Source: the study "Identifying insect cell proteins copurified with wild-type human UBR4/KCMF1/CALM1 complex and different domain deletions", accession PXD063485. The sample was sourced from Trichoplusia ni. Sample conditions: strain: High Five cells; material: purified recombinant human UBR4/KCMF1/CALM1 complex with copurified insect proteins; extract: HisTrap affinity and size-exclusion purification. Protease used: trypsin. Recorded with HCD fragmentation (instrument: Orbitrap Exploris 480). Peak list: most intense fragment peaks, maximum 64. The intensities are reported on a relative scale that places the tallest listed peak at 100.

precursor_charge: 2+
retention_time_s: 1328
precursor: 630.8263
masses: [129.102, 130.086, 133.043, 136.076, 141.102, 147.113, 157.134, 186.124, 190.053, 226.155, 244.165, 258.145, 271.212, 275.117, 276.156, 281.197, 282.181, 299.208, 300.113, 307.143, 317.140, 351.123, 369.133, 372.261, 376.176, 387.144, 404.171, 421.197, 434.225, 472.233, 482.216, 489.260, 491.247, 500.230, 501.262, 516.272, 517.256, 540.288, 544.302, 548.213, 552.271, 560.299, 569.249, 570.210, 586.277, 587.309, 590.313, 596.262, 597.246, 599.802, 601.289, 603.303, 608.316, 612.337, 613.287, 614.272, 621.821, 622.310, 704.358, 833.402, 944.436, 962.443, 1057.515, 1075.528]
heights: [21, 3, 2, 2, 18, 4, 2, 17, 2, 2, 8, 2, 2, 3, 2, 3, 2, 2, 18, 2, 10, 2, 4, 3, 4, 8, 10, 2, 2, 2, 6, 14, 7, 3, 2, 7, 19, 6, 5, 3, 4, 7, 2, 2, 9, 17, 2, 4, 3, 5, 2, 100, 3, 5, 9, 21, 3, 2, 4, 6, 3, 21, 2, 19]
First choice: (+57.02)-KLEENVGGTEK
Certainty: 80%
Could also be: K(+57.02)LEENVGGTEK - 10%
The fragments leave the site open.
Organism: Trichoplusia ni; Measured neutral mass: 1259.638 Da
Annotated peaks under the best match: 129.10: y1-H2O, 130.09: y1-NH3, 147.11: y1, 186.12: b1, 258.15: y2-H2O, 271.21: a2, 276.16: y2, 281.20: b2-H2O, 282.18: b2-NH3, 299.21: b2, 434.23: y4, 491.25: y5, 590.31: y6, 621.82: prec-H2O 2+, 622.31: prec-NH3 2+, 704.36: y7, 833.40: y8, 944.44: y9-H2O, 962.44: y9, 1057.52: y10-H2O, 1075.53: y10